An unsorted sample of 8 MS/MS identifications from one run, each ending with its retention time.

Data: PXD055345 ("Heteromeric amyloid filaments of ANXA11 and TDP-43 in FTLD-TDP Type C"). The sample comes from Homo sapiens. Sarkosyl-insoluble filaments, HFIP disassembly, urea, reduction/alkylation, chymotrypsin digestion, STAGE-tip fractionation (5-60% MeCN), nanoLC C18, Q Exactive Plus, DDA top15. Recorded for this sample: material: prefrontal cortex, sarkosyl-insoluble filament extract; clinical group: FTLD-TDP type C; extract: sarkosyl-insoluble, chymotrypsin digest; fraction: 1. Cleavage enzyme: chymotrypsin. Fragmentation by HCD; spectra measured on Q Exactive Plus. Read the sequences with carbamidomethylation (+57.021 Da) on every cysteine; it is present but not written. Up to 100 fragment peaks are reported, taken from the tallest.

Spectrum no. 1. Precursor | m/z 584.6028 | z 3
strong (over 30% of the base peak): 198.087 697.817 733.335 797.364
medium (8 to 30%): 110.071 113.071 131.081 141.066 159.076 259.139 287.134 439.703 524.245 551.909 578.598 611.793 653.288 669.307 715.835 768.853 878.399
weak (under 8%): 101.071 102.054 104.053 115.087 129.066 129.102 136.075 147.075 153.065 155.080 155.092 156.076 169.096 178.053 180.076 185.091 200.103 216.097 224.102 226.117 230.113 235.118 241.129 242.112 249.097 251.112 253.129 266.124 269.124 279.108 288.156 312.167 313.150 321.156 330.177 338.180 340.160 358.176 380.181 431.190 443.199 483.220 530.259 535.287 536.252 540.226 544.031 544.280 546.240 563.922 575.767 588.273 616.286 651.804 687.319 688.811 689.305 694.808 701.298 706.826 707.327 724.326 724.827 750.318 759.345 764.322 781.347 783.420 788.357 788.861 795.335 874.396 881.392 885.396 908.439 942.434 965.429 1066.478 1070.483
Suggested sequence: GTGAAGN(+0.98)RTSPQEGERY
Estimated confidence: 0.99
Alternatives: -
Peaks accounted for:
y2 +RY: 338.180
y4 +GE: 524.245
y5 +E: 653.288
y6 +Q: 781.347
y7 +P: 878.399
y7^2: 439.703
y8 +S: 965.429
y8^2: 483.220
y9 +T: 1066.478
y10^2 +R: 611.793
y11^2 +N(+0.98): 669.307
y12^2 +G: 697.817
y13^2 +A: 733.335
y14^2 +A: 768.853
y15^2 +G: 797.364
b2 +GT: 159.076
b3 +G: 216.097
b4 +A: 287.134
b10: 874.396
y2-NH3: 321.156
y6-NH3: 764.322
y7-NH3^2: 431.190
y12-H2O^2: 688.811
y12-NH3^2: 689.305
y13-H2O^2: 724.326
y13-NH3^2: 724.827
y15-H2O^2: 788.357
b2-H2O: 141.066
b3-H2O: 198.087
b4-H2O: 269.124
b5-H2O: 340.160
a2: 131.081
a4: 259.139
parent-H2O^3: 578.598
int(GA): 129.066
int(SP): 185.091
int(GAA): 200.103
int(PQ): 226.117
int(TGA): 230.113
int(SPQ): 313.150
imm Q: 101.071
imm E: 102.054
imm Y: 136.075
Retention time: 17.6 min

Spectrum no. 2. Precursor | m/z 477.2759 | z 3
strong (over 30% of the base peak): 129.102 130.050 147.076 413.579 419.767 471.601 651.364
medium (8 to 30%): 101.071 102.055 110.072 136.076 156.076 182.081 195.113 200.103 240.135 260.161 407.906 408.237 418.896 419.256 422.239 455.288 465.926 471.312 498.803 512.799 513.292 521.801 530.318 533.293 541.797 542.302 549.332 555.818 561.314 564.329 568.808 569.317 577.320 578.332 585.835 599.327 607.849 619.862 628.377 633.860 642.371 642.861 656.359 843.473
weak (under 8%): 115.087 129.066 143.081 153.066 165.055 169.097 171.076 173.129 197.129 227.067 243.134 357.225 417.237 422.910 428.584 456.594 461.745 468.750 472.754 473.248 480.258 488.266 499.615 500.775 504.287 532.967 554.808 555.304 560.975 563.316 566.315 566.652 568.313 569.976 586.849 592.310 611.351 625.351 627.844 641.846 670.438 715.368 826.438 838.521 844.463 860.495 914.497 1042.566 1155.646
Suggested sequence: KSIRTQEKAQLQ
Estimated confidence: 0.99
Alternatives: -
Peaks accounted for:
y1 +Q: 147.076
y2 +L: 260.161
y7: 844.463
y8^2 +T: 473.248
y10^2 +IR: 607.849
y11^2 +S: 651.364
b7: 843.473
b7^2: 422.239
b9^2 +KA: 521.801
b10^2 +Q: 585.835
b11^2 +L: 642.371
y1-H2O: 129.066
y1-NH3: 130.050
y2-NH3: 243.134
y9-H2O^2: 542.302
y10-NH3^2: 599.327
y11-NH3^2: 642.861
b7-NH3: 826.438
b9-H2O^2: 512.799
b9-NH3^2: 513.292
b10-NH3^2: 577.320
b11-NH3^2: 633.860
parent-NH3^3: 471.601
int(AQ): 200.103
int(SIR): 357.225
imm Q: 101.071
imm E: 102.055
Retention time: 13.6 min

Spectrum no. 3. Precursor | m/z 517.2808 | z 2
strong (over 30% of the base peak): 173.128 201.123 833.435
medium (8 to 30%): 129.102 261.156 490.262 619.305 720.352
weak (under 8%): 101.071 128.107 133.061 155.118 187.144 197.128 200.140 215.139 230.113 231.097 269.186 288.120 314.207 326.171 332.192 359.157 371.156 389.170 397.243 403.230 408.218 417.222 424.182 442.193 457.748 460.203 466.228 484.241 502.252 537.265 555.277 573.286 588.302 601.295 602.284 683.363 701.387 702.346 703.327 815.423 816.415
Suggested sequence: TVLTESAAKN
Estimated confidence: 0.99
Alternatives: -
Peaks accounted for:
y1 +N: 133.061
y2 +K: 261.156
y3 +A: 332.192
y4 +A: 403.230
y5 +S: 490.262
y6 +E: 619.305
y7 +T: 720.352
y8 +L: 833.435
y8^2: 417.222
b2 +TV: 201.123
b3 +L: 314.207
y6-H2O: 601.295
y6-NH3: 602.284
y7-H2O: 702.346
y7-NH3: 703.327
y8-H2O: 815.423
y8-NH3: 816.415
y8-H2O^2: 408.218
y9-H2O^2: 457.748
b4-H2O: 397.243
a2: 173.128
int(LT-CO): 187.144
int(LT-H2O): 197.128
int(AK): 200.140
int(LT): 215.139
int(SAA): 230.113
int(TE): 231.097
int(ESA): 288.120
int(ESAA): 359.157
int(TESA): 389.170
Retention time: 20.3 min

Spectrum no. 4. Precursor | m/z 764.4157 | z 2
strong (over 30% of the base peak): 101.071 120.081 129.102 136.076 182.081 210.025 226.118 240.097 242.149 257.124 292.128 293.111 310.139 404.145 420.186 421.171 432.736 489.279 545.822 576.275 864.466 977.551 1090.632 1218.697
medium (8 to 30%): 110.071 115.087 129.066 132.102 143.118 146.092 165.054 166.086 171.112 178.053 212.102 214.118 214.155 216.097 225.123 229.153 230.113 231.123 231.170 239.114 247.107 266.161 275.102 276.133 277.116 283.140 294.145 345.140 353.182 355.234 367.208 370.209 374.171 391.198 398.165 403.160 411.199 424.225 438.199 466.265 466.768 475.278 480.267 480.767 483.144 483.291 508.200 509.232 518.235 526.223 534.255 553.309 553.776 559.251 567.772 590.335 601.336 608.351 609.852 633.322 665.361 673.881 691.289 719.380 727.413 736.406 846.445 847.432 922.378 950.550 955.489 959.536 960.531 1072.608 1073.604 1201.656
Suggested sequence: KHTQLQQILQQY
Estimated confidence: 0.99
Alternatives: -
Peaks accounted for:
y1 +Y: 182.081
y2 +Q: 310.139
y3 +Q: 438.199
b2 +KH: 266.161
b3 +T: 367.208
b5 +QL: 608.351
b6 +Q: 736.406
b7 +Q: 864.466
b7^2: 432.736
b8 +I: 977.551
b8^2: 489.279
b9 +L: 1090.632
b9^2: 545.822
b10 +Q: 1218.697
b10^2: 609.852
b11^2 +Q: 673.881
y2-H2O: 292.128
y2-NH3: 293.111
y3-H2O: 420.186
y3-NH3: 421.171
y4-NH3: 534.255
b5-H2O: 590.335
b6-NH3: 719.380
b7-NH3: 847.432
b7-NH3^2: 424.225
b8-H2O: 959.536
b8-NH3: 960.531
b8-H2O^2: 480.267
b8-NH3^2: 480.767
b9-NH3: 1073.604
b10-NH3: 1201.656
b10-NH3^2: 601.336
b11-NH3^2: 665.361
int(TQ-H2O): 212.102
int(QL-CO): 214.155
int(TQ): 230.113
int(HT): 239.114
int(QL): 242.149
int(QQ): 257.124
int(QIL): 355.234
int(QLQ): 370.209
int(LQQI): 483.291
imm Q: 101.071
imm H: 110.071
imm Y: 136.076
Retention time: 74.5 min

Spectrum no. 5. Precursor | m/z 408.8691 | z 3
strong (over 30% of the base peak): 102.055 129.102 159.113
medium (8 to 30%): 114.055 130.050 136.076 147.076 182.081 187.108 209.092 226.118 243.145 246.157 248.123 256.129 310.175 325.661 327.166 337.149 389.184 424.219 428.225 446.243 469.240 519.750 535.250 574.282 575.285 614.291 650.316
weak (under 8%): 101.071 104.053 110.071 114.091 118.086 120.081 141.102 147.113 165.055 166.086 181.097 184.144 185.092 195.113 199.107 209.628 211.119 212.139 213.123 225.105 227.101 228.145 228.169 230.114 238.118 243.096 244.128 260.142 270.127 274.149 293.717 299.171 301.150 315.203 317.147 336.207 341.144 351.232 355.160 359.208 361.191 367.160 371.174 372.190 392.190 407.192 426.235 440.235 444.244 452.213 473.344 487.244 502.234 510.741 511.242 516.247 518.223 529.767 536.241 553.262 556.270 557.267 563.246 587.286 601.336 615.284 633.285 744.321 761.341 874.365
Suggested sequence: SVKMEPENKY
Estimated confidence: 0.99
Alternatives: -
Peaks accounted for:
y1 +Y: 182.081
y2 +K: 310.175
y3 +N: 424.219
y4 +E: 553.262
y5 +P: 650.316
y5^2: 325.661
y8^2 +KME: 519.750
b2 +SV: 187.108
b3 +K: 315.203
b4 +M: 446.243
b5 +E: 575.285
y2-NH3^2: 147.076
y3-NH3: 407.192
y4-H2O: 535.250
y4-NH3: 536.241
y5-NH3: 633.285
y5-NH3^2: 317.147
y6-H2O: 761.341
y8-H2O^2: 510.741
y8-NH3^2: 511.242
b7-H2O^2: 392.190
a2: 159.113
int(PEN): 341.144
int(VKM): 359.208
int(KME-H2O): 371.174
int(ENK): 372.190
int(KME): 389.184
int(PENK): 469.240
imm E: 102.055
imm M: 104.053
imm Y: 136.076
Retention time: 22.9 min

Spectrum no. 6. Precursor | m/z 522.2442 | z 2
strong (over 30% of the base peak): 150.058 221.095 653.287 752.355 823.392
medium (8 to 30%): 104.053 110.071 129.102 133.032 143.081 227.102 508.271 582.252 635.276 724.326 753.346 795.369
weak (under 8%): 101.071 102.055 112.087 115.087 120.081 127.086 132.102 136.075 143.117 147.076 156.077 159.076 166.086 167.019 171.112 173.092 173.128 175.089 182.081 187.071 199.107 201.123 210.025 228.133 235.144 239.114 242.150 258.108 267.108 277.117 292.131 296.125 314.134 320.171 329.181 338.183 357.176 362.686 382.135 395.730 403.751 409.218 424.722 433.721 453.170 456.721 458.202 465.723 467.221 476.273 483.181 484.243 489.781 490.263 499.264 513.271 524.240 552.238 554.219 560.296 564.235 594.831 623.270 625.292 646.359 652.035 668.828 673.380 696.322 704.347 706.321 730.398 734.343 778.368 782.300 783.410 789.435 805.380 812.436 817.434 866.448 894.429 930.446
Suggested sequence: VTHEDAVAAM
Estimated confidence: 0.99
Alternatives: -
Peaks accounted for:
y1 +M: 150.058
y2 +A: 221.095
y3 +A: 292.131
b2 +VT: 201.123
b3 +H: 338.183
b4 +E: 467.221
b5 +D: 582.252
b6 +A: 653.287
b7 +V: 752.355
b8 +A: 823.392
b9 +A: 894.429
b3-H2O: 320.171
b5-H2O: 564.235
b6-H2O: 635.276
b7-H2O: 734.343
b8-H2O: 805.380
a2: 173.128
a6: 625.292
int(AA-CO): 115.087
int(AA): 143.081
int(AV-CO): 143.117
int(DA-CO): 159.076
int(AV): 171.112
int(DA): 187.071
int(TH): 239.114
int(AVA): 242.150
int(HE): 267.108
int(DAVA): 357.176
int(HED): 382.135
int(HEDA): 453.170
int(THED): 483.181
imm E: 102.055
imm M: 104.053
imm H: 110.071
Retention time: 30.6 min

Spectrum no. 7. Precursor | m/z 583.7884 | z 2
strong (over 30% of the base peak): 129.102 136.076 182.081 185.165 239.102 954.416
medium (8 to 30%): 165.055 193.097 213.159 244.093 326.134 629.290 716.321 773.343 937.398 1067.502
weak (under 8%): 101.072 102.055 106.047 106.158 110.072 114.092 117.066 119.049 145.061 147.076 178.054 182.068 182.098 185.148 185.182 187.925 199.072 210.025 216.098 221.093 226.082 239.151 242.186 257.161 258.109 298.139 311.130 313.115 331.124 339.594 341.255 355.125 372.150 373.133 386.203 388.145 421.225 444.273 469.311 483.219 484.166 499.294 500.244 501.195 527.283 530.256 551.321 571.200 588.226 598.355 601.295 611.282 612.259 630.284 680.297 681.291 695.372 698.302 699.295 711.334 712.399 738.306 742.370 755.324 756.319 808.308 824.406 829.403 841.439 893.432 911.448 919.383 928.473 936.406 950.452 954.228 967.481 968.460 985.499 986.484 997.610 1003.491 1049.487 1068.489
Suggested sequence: VIKQENESGY
Estimated confidence: 0.99
Alternatives: -
Peaks accounted for:
y1 +Y: 182.081
y2 +G: 239.102
y3 +S: 326.134
y8: 954.416
y9 +I: 1067.502
b2 +VI: 213.159
b3 +K: 341.255
b4 +Q: 469.311
b5 +E: 598.355
b6 +N: 712.399
b7 +E: 841.439
b7^2: 421.225
b8 +S: 928.473
b9 +G: 985.499
y2-H2O: 221.093
y7-H2O: 808.308
y8-H2O: 936.406
y8-NH3: 937.398
y9-H2O: 1049.487
b6-NH3: 695.372
b7-NH3: 824.406
b8-NH3: 911.448
b9-H2O: 967.481
b9-NH3: 968.460
a2: 185.165
int(SG-CO): 117.066
int(SG): 145.061
int(EN-CO): 216.098
int(EN-H2O): 226.082
int(IK): 242.186
int(EN): 244.093
int(KQ): 257.161
int(QE): 258.109
int(NES-H2O): 313.115
int(NES): 331.124
int(ENE-H2O): 355.125
int(QEN): 372.150
int(ENE): 373.133
int(KQE): 386.203
int(NESG): 388.145
int(KQEN): 500.244
int(QENE): 501.195
imm Q: 101.072
imm E: 102.055
imm Y: 136.076
Retention time: 18.6 min

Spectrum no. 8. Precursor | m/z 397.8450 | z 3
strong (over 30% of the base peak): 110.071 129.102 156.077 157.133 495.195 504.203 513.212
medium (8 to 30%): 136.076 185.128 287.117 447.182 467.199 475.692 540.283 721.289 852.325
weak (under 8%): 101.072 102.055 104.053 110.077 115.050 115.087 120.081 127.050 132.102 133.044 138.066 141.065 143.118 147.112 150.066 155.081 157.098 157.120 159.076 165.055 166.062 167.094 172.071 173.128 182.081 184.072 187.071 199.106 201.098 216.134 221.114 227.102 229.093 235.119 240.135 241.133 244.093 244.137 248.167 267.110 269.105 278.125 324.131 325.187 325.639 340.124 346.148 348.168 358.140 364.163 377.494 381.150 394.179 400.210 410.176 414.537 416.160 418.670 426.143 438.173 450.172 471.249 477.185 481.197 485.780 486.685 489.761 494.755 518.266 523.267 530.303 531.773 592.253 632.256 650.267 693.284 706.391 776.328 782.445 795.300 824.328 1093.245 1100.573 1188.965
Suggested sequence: ALGGGGEHPEMH
Estimated confidence: 0.99
Alternatives: -
Peaks accounted for:
y1 +H: 156.077
y2 +M: 287.117
y3 +E: 416.160
y4 +P: 513.212
y5 +H: 650.267
y5^2: 325.639
y7^2 +GE: 418.670
y8^2 +G: 447.182
y9^2 +G: 475.692
y10^2 +G: 504.203
b2 +AL: 185.128
y1-H2O: 138.066
y2-H2O: 269.105
y5-H2O: 632.256
y8-H2O^2: 438.173
a2: 157.133
int(GG): 115.050
int(GE-CO): 159.076
int(GGG): 172.071
int(GE): 187.071
int(PE-CO): 199.106
int(PE): 227.102
int(GGGG): 229.093
int(HP): 235.119
int(GGE): 244.093
int(EH): 267.110
int(GEH): 324.131
int(EHP-H2O): 346.148
int(PEM): 358.140
int(EHP): 364.163
int(GGEH): 381.150
imm E: 102.055
imm M: 104.053
imm H: 110.071
Retention time: 18.7 min